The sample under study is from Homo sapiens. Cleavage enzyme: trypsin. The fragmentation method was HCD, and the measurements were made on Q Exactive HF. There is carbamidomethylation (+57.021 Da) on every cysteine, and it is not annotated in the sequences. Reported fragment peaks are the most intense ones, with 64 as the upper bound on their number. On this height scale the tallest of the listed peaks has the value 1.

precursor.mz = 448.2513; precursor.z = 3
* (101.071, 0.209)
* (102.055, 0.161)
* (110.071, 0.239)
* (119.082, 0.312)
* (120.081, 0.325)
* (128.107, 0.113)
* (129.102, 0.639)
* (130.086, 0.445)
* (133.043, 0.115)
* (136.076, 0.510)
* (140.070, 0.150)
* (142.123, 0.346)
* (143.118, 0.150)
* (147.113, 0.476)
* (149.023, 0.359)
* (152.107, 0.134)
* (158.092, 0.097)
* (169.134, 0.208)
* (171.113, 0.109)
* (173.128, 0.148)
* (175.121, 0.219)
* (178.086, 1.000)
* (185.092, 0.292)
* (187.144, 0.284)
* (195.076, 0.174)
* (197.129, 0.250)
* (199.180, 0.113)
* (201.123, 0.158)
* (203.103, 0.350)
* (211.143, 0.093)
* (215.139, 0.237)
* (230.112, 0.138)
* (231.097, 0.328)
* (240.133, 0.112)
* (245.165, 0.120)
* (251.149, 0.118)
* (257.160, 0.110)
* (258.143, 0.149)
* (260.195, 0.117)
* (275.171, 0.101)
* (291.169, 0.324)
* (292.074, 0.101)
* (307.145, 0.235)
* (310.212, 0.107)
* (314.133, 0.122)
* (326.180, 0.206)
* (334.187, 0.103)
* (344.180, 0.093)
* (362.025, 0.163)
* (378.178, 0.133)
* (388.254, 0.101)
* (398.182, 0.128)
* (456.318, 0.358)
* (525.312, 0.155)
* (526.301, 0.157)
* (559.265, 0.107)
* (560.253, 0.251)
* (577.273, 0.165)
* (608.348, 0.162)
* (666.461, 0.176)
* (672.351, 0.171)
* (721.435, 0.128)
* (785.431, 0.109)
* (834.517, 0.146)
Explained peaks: 147.113 y1 +K | 275.171 y2 +Q | 388.254 y3 +I | 525.312 y4 +H | 672.351 y5 +M[Oxidation] | 785.431 y6 +I | 215.139 b2 +LT | 129.102 y1-H2O | 130.086 y1-NH3 | 257.160 y2-H2O | 258.143 y2-NH3 | 608.348 y5-CH4SO | 721.435 y6-CH4SO | 834.517 y7-CH4SO | 197.129 b2-H2O | 187.144 a2 | 101.071 Imm-Q | 102.055 Imm-E | 110.071 Imm-H
Candidate sequences:
1. LTTELIM[Oxidation]HIQK, probability 0.99
Chemical formula: C59H103N15O18S | Calculated mass: 1341.7326 Da | Species: Homo sapiens | Neutral mass: 1341.732 Da | Stretches of unproven order: L1-T2, T3-L5